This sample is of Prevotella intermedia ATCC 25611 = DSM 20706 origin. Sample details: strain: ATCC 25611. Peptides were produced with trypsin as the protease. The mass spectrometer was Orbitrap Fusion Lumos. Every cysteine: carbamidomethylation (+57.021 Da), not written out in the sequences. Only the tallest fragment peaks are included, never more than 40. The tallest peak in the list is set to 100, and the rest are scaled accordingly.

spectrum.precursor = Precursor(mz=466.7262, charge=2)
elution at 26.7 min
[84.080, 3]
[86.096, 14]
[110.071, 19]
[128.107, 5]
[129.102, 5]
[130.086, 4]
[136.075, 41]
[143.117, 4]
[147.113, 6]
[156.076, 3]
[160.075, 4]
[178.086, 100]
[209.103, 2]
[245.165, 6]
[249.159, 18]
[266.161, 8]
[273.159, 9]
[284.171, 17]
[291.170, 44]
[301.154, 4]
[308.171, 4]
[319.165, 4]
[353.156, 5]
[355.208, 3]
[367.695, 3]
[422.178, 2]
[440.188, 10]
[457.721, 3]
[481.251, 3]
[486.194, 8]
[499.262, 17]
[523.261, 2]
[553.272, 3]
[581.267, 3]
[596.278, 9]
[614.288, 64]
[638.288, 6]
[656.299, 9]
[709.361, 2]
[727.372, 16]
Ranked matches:
- (+42.01)-YIDGSAHK - 0.85
- anything else - 0.15
Chemical formula: C41H61N11O14
Cleavages seen: 6 of 7
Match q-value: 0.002
Neutral mass: 931.438 Da
Peaks accounted for: a1 178.086, y6 614.288, a2 291.170, immonium Y 136.075, immonium H 110.071, y2 284.171, y5 499.262, y7 727.372, immonium L/I 86.096, y6-H2O 596.278, y2-H2O 266.161, y1 147.113, y1-H2O 129.102, int. GSAH 353.156, b2 319.165, y1-NH3 130.086, b2-H2O 301.154, y3 355.208, immonium K-NH3 84.080, y5-H2O 481.251, parent-H2O²⁺ 457.721, y7-H2O 709.361, int. AH 209.103